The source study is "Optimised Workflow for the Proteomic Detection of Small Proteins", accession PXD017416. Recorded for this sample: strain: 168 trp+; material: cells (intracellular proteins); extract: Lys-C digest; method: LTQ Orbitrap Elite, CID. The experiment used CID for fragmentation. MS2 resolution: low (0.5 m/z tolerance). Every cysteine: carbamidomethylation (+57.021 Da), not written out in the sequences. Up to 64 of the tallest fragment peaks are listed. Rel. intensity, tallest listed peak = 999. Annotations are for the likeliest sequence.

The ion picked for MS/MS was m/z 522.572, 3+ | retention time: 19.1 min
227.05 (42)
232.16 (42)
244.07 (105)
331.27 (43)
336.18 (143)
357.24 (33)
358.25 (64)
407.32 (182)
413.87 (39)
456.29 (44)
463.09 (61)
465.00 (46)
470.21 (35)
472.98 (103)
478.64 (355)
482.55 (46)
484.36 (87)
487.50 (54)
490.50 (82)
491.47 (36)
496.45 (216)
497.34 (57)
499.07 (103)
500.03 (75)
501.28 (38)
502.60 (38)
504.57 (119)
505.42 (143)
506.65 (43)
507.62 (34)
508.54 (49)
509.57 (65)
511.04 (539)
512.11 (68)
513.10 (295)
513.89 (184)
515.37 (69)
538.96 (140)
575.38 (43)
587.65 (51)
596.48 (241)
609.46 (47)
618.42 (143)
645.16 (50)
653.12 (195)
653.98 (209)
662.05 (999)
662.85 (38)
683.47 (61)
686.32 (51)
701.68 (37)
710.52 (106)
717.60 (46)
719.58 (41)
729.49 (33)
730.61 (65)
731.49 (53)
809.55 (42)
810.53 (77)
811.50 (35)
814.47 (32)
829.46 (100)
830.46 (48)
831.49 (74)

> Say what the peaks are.
* 331.27 = y3 +ALK
* 575.38 = y5 +ED
* 413.87 = y7^2 +NH
* 538.96 = y9^2 +HL
* 596.48 = y10^2 +D
* 662.05 = y11^2 +M
* 484.36 = y12^3 +Q
* 244.07 = b2 +DQ
* 496.45 = b8^2
* 618.42 = b10^2 +ED
* 653.98 = b11^2 +A
* 710.52 = b12^2 +L

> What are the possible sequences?
1. DQMDHLNHEDALK, 0.99

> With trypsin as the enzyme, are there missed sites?
Missed cleavages: none.

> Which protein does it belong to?
Uncharacterized protein YvyF (yvyF, P39807), residues 108 to 120.

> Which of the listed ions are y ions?
y3, y5, y7, y9, y10, y11 and y12.

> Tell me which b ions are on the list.
b2, b8, b10, b11 and b12.